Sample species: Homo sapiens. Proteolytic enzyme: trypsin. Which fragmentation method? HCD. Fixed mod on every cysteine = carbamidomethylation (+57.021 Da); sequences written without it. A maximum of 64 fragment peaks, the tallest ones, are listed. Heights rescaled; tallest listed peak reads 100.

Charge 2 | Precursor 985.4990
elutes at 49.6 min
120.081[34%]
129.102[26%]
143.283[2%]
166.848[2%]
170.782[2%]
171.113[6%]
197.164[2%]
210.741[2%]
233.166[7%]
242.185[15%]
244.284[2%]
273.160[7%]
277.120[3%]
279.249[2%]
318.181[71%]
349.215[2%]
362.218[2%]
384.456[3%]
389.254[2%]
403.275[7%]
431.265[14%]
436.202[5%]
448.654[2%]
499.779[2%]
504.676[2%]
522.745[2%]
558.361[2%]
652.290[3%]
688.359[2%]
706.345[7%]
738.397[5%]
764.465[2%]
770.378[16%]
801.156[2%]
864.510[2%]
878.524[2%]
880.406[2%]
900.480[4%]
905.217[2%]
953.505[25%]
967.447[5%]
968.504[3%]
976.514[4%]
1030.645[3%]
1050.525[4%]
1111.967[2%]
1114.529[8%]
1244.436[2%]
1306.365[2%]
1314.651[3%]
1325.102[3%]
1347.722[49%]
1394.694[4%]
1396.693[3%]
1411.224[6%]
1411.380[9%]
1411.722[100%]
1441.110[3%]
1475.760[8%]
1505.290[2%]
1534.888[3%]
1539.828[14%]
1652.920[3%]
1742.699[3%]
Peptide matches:
- GLFIKPTVFSEVTDNM[Oxidation]R, 0.80
Neutral mass: 1968.983 Da
Assigned peaks:
120.081[34%] Imm-F
129.102[26%] ?
143.283[2%] ?
166.848[2%] ?
170.782[2%] ?
171.113[6%] b2
197.164[2%] ?
210.741[2%] ?
233.166[7%] ?
242.185[15%] ?
244.284[2%] ?
273.160[7%] ?
277.120[3%] ?
279.249[2%] ?
318.181[71%] b3
349.215[2%] ?
362.218[2%] ?
384.456[3%] ?
389.254[2%] internal FIK
403.275[7%] ?
431.265[14%] b4
436.202[5%] y3
448.654[2%] ?
499.779[2%] ?
504.676[2%] ?
522.745[2%] ?
558.361[2%] ?
652.290[3%] ?
688.359[2%] ?
706.345[7%] ?
738.397[5%] ?
764.465[2%] ?
770.378[16%] y13++
801.156[2%] ?
864.510[2%] ?
878.524[2%] ?
880.406[2%] ?
900.480[4%] ?
905.217[2%] ?
953.505[25%] parent-CH4SO++
967.447[5%] ?
968.504[3%] ?
976.514[4%] parent-H2O++
1030.645[3%] ?
1050.525[4%] ?
1111.967[2%] ?
1114.529[8%] ?
1244.436[2%] ?
1306.365[2%] ?
1314.651[3%] ?
1325.102[3%] ?
1347.722[49%] ?
1394.694[4%] ?
1396.693[3%] ?
1411.224[6%] ?
1411.380[9%] ?
1411.722[100%] ?
1441.110[3%] ?
1475.760[8%] y13-CH4SO
1505.290[2%] ?
1534.888[3%] ?
1539.828[14%] ?
1652.920[3%] ?
1742.699[3%] ?